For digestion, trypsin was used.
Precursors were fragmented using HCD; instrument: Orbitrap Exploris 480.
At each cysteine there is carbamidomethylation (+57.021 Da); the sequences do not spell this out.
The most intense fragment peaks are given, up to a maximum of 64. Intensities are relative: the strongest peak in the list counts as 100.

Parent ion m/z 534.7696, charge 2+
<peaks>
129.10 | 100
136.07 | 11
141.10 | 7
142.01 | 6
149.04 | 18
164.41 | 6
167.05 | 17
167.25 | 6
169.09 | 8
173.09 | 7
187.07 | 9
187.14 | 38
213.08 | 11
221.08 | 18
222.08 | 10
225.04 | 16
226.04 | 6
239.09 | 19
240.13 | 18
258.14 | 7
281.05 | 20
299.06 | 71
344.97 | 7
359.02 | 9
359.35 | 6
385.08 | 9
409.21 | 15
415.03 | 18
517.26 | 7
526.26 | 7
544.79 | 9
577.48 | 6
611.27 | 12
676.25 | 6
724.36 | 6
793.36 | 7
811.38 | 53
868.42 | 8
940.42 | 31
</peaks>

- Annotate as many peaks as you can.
  240.13 is b2-H2O+, 258.14 is b2+, 409.21 is y3+, 526.26 is parent-NH3++, 611.27 is y5+, 724.36 is y6+, 811.38 is y7+, 940.42 is y8+

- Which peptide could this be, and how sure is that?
    KESLSDFSR (99%)